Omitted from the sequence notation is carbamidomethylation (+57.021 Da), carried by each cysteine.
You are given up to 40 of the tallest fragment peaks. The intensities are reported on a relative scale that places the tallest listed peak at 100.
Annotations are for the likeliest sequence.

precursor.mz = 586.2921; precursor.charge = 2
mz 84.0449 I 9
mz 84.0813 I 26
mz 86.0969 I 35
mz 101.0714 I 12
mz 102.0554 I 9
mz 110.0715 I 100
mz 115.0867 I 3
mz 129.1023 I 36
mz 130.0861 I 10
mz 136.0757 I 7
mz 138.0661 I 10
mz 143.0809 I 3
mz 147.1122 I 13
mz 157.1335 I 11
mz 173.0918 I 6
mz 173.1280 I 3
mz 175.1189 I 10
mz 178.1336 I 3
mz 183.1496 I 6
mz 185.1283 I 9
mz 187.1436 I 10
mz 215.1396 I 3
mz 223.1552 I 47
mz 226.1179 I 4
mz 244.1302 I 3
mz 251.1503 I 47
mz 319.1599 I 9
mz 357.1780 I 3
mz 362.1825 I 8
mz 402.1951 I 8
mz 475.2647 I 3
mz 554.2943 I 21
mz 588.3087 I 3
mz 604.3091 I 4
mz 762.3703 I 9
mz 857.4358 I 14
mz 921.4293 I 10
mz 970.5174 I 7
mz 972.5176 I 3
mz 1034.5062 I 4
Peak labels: 147.1122 [y1 +K] | 319.1599 [y3 +GD] | 921.4293 [y8] | 1034.5062 [y9 +L] | 251.1503 [b2 +HL] | 129.1023 [y1-H2O] | 130.0861 [y1-NH3] | 244.1302 [y2-H2O] | 402.1951 [y4-CH4SO] | 857.4358 [y8-CH4SO] | 970.5174 [y9-CH4SO] | 362.1825 [b3-H2O] | 223.1552 [a2] | 554.2943 [precursor-CH4SO 2+] | 357.1780 [int. EVQ] | 84.0449 [immonium E-H2O] | 84.0813 [immonium K-NH3] | 86.0969 [immonium L/I] | 101.0714 [immonium Q] | 102.0554 [immonium E] | 110.0715 [immonium H]
Assignment: HLEVQVM(ox)GDK (0.90)
Calculated mass: 1170.5703 Da; Mass error: -0.6 ppm; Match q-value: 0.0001; Observed mass: 1170.570 Da; Order taken from the database: E3-M7, G8-D9

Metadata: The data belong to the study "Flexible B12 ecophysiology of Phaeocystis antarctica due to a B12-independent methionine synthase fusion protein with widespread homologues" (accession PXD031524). Material from Phaeocystis antarctica was analysed. The proteins were cleaved with trypsin. The experiment used Q Exactive as its mass spectrometer.